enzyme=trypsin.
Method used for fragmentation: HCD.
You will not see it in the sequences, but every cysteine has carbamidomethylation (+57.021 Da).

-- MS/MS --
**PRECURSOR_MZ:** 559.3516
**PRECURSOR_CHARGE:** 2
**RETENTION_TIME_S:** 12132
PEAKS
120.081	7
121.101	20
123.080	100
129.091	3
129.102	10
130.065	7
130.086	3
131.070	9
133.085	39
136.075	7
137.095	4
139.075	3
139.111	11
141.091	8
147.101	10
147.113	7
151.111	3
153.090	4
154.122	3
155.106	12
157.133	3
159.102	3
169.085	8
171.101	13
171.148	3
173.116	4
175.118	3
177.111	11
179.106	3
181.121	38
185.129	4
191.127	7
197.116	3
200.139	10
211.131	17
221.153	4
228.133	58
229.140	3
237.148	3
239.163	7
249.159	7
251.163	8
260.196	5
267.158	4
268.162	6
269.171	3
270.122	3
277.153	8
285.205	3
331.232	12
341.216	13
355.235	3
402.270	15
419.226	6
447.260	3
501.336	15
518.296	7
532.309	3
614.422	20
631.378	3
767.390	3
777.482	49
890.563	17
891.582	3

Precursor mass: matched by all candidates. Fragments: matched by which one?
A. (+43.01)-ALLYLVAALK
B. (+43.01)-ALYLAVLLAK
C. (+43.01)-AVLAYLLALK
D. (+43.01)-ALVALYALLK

A ((+43.01)-ALLYLVAALK). b and y ions that find a matching peak: 10 for A, 5 for B, 3 for C and 4 for D.

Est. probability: 99%
Fragment ions:
* 129.102 = y1-H2O
* 130.086 = y1-NH3
* 136.075 = immonium Y
* 147.113 = y1
* 200.139 = a2
* 228.133 = b2
* 260.196 = y2
* 331.232 = y3
* 341.216 = b3
* 355.235 = internal LVAA
* 402.270 = y4
* 447.260 = internal YLVA
* 501.336 = y5
* 614.422 = y6
* 777.482 = y7
* 890.563 = y8